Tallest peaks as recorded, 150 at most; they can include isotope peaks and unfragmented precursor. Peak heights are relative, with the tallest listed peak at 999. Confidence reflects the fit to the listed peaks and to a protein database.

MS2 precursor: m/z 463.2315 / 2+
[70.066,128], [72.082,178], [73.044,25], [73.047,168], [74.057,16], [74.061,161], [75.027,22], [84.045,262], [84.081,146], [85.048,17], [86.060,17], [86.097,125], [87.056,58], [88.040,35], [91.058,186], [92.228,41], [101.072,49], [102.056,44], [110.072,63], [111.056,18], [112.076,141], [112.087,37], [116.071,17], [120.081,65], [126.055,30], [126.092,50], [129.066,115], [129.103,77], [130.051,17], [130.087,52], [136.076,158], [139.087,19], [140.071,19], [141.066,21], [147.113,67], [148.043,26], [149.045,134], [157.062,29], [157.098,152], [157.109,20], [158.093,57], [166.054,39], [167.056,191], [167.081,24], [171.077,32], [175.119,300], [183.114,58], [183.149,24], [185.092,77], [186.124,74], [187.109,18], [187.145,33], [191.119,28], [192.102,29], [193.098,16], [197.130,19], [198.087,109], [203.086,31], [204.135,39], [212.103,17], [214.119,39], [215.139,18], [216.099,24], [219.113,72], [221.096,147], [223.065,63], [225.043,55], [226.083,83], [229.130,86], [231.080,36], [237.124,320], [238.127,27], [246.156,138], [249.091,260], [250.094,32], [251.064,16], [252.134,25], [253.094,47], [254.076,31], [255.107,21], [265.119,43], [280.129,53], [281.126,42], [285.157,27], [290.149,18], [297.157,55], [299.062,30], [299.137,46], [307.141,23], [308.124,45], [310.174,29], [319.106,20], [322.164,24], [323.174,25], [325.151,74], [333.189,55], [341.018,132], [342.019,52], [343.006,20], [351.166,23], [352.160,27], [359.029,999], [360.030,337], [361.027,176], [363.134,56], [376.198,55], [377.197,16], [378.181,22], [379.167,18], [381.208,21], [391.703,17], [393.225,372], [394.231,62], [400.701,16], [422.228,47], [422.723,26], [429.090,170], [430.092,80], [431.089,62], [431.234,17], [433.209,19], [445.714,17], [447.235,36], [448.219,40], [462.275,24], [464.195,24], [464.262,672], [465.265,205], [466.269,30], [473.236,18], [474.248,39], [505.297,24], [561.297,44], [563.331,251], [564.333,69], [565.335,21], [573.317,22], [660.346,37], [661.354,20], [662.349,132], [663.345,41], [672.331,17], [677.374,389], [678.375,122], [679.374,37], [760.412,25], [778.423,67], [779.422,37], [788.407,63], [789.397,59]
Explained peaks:
  72.082 imm. V
  74.061 imm. T
  87.056 imm. N
  112.087 imm. R-NH3
  120.081 imm. F
  157.109 y1-H2O
  158.093 y1-NH3
  175.119 y1
  185.092 b2-CH4SO
  221.096 a2
  229.130 y2-NH3
  231.080 b2-H2O
  246.156 y2
  249.091 b2
  250.094 b2 13C
  285.157 internal NVA
  290.149 internal AFA
  299.137 b3-CH4SO
  363.134 b3
  376.198 y3-NH3
  393.225 y3
  394.231 y3 13C
  431.234 prec-CH4SO²⁺
  447.235 y4-NH3
  563.331 y5
  564.333 y5 13C
  565.335 y5 13C2
  660.346 y6-NH3
  661.354 y6-NH3 13C
  677.374 y6
  678.375 y6 13C
  679.374 y6 13C2
  760.412 y7-H2O
  778.423 y7
  779.422 y7 13C
Top candidate: M[Oxidation]TNVAFAR
Confidence: very high, 99%
Modifications: oxidation on M1; Calculated monoisotopic mass: 924.4487 Da; Share of listed intensity explained: 29%; Bonds covered: 6 of 7; From protein: Larval serum protein 1 alpha chain (Lsp1alpha, P11995); Organism: Drosophila melanogaster; Measured neutral mass: 924.448 Da; Termini: one end was not made by the enzyme; Stretches of unproven order: V4-A5

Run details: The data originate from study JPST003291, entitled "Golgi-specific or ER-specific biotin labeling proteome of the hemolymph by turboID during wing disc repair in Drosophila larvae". Sample source (organism): Drosophila melanogaster. Experimental condition: material: larval hemolymph; genotype: fat body Mgat2-V5-TurboID (Golgi-targeted); treatment: wing disc ablation. Digested with trypsin. Tandem mass spectra were obtained on Q Exactive by means of HCD fragmentation.